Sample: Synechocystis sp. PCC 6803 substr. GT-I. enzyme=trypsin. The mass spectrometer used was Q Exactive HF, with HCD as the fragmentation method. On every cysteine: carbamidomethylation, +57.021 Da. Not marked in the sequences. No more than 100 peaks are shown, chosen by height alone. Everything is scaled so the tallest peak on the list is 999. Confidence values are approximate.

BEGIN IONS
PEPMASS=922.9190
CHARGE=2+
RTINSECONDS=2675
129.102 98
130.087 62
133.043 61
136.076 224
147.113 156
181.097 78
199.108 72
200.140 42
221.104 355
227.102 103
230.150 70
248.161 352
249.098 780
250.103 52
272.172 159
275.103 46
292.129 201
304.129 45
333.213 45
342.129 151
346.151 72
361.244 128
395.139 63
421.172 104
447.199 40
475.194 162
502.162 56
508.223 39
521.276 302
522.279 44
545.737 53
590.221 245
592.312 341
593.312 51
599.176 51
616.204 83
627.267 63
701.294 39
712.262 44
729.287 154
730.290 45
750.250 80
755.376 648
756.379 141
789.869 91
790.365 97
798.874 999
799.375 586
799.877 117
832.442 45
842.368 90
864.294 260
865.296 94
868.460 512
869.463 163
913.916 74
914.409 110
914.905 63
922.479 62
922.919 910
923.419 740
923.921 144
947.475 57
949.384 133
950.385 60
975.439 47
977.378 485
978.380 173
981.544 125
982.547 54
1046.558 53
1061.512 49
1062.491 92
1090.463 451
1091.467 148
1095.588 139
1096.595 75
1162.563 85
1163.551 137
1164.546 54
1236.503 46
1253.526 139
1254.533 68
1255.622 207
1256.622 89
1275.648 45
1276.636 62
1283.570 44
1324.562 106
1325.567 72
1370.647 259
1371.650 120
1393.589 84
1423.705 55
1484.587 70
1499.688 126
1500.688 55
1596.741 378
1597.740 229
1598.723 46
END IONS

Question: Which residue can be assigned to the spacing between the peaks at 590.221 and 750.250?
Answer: The interval measures 160.029 and matches cysteine (C) with carbamidomethylation, residue mass 160.031.

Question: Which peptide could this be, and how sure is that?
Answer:
1) [-17.0265]-QHPEDCNIIYACITK	99%

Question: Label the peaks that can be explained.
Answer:
m/z 798.87: y13(2+)
m/z 922.92: parent(2+)
m/z 249.10: b2
m/z 923.42: parent(2+) 13C
m/z 755.38: y6
m/z 799.38: y13(2+) 13C
m/z 868.46: y7
m/z 977.38: b8
m/z 1090.46: b9
m/z 1596.74: y13
m/z 221.10: a2
m/z 248.16: y2
m/z 592.31: y5
m/z 521.28: y4
m/z 864.29: b7
m/z 1370.65: y11
m/z 590.22: b5
m/z 1597.74: y13 13C
m/z 136.08: immonium Y
m/z 1255.62: y10
m/z 978.38: b8 13C
m/z 869.46: y7 13C
m/z 475.19: b4
m/z 147.11: y1
m/z 729.29: internal PEDCNI
m/z 342.13: internal PED
m/z 1091.47: b9 13C
m/z 923.92: parent(2+) 13C2
m/z 756.38: y6 13C
m/z 1095.59: y9
m/z 1253.53: b10
m/z 949.38: a8
m/z 361.24: y3
m/z 1499.69: y12
m/z 981.54: y8
m/z 1371.65: y11 13C
m/z 799.88: y13(2+) 13C2
m/z 914.41: parent-NH3(2+)
m/z 1324.56: b11
m/z 227.10: internal PE
m/z 129.10: y1-H2O
m/z 790.37: y13-NH3(2+)
m/z 865.30: b7 13C
m/z 789.87: y13-H2O(2+)
m/z 1256.62: y10 13C
m/z 616.20: internal PEDCN
m/z 750.25: b6
m/z 1096.60: y9 13C
m/z 913.92: parent-H2O(2+)
m/z 346.15: b3
m/z 1325.57: b11 13C
m/z 199.11: internal PE-CO
m/z 230.15: y2-H2O
m/z 1484.59: b12
m/z 1254.53: b10 13C
m/z 914.91: parent-NH3(2+) 13C
m/z 395.14: internal YAC
m/z 627.27: b10(2+)
m/z 130.09: y1-NH3
m/z 133.04: immonium C(cam)
m/z 950.39: a8 13C
m/z 502.16: internal PEDC
m/z 1500.69: y12 13C
m/z 982.55: y8 13C
m/z 545.74: b9(2+)
m/z 250.10: b2 13C
m/z 593.31: y5 13C
m/z 1236.50: b10-NH3
m/z 730.29: internal PEDCNI 13C
m/z 522.28: y4 13C
m/z 447.20: a4
m/z 508.22: internal IYAC